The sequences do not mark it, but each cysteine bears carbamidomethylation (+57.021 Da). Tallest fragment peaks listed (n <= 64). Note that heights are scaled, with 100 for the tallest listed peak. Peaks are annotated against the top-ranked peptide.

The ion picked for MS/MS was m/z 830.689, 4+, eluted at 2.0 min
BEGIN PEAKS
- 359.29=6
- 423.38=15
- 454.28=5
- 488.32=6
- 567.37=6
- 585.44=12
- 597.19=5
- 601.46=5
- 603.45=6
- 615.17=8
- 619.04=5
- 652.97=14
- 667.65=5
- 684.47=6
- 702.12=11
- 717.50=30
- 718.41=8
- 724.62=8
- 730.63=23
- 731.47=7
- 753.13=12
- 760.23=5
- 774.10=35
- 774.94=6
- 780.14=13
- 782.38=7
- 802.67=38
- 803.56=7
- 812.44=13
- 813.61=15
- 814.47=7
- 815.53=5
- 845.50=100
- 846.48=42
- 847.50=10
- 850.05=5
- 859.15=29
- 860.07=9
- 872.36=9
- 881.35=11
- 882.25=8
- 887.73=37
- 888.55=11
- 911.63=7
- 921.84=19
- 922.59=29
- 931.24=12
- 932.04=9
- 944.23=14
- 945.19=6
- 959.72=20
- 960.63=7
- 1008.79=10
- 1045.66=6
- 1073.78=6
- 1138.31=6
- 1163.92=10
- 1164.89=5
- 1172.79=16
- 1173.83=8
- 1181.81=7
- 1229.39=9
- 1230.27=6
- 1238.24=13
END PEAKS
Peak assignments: y3 359.29, y4 488.32, y5 601.46, y7 845.50, y7²⁺ 423.38, y9 1045.66, y12²⁺ 702.12, y13²⁺ 730.63, y14²⁺ 780.14, y16²⁺ 859.15, y17²⁺ 887.73, y18²⁺ 944.23, y19²⁺ 1008.79, b6 585.44, b12²⁺ 603.45, b13²⁺ 652.97, b14²⁺ 717.50, b15²⁺ 774.10, b16²⁺ 802.67, b18²⁺ 881.35, b19²⁺ 931.24, b20²⁺ 959.72, b22²⁺ 1073.78, b23²⁺ 1138.31, b24²⁺ 1181.81, b25²⁺ 1238.24, b6-H2O 567.37, b18-H2O²⁺ 872.36, b24-H2O²⁺ 1172.79, b25-H2O²⁺ 1229.39, y7 13C 846.48
Candidates:
#1 VLEGGEGHDVVLVEIGGTVGDIESLPFLEAIR: 0.99
Elemental formula: C148H239N37O49 | Theoretical neutral mass: 3318.7347 Da | Explained intensity: 67% | Bonds covered: 16 of 31 | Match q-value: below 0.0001 | Order not fixed by the main ion series: V1-E6, G7-L12, G17-T18, D21-I22, P26-F27, A30-R32

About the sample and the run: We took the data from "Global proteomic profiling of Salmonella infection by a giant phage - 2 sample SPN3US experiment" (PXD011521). Proteolysis: trypsin. The peptides were measured on LTQ Orbitrap Velos. MS2 resolution: low (0.5 m/z tolerance).